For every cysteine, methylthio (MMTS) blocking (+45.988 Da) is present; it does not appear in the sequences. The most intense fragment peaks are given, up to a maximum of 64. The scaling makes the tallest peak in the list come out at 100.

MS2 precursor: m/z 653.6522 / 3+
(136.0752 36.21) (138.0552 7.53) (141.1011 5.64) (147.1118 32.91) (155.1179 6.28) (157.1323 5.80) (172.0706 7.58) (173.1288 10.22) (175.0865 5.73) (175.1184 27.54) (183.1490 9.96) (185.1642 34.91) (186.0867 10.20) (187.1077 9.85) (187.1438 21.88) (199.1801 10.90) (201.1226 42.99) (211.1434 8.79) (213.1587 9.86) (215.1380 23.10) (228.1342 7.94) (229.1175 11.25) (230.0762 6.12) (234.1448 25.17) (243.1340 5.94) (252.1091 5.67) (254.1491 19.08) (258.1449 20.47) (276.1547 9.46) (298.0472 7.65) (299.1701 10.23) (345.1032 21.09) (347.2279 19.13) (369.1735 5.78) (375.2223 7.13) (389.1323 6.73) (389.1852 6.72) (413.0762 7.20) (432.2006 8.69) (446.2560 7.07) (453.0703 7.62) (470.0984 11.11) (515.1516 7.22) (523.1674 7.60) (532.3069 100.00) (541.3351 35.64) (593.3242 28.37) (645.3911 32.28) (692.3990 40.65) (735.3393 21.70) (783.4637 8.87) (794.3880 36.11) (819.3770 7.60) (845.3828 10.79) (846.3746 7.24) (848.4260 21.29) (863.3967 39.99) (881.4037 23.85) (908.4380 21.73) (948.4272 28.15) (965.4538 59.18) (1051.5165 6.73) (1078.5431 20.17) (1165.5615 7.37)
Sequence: LVNHDNTSLGNCIGQLSK 99%
PTMs: only the fixed ones | Calculated monoisotopic mass: 1957.9350 Da | Precursor mass error: -0.1 ppm | Matched intensity: 56% | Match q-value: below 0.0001 | Source protein: Sorting assembly machinery 50 kDa subunit (SAM50, P53969) | Observed mass: 1957.935 Da | Residues whose order the peaks leave open: L1-V2, N3-T7, G14-Q15
Peaks accounted for:
y1+	147.1118
internal-GN	172.0706
internal-SL-CO	173.1288
a2+	185.1642
internal-GQ	186.0867
internal-SL	201.1226
b2+	213.1587
internal-DN	230.0762
y2+	234.1448
internal-NH	252.1091
y5-NH3++	258.1449
internal-IGQ	299.1701
y3+	347.2279
b7-NH3++	389.1852
b8-H2O++	432.2006
b4-H2O+	446.2560
y5+	532.3069
y6+	645.3911
b7+	794.3880
b16++	863.3967
b8+	881.4037
y8+	908.4380
y9-NH3+	948.4272
y9+	965.4538
b10+	1051.5165
y10+	1078.5431
b11+	1165.5615

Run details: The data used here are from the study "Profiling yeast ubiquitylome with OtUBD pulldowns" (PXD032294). The biological material was derived from Saccharomyces cerevisiae. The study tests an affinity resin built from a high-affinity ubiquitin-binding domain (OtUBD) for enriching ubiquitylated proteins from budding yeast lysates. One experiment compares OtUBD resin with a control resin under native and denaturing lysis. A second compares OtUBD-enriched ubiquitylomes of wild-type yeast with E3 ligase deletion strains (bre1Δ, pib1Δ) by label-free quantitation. Sample details: material: whole cell lysate, affinity pulldown eluate; medium: YPD; time: mid-exponential phase. The digestion used trypsin. Acquisition instrument: Q Exactive.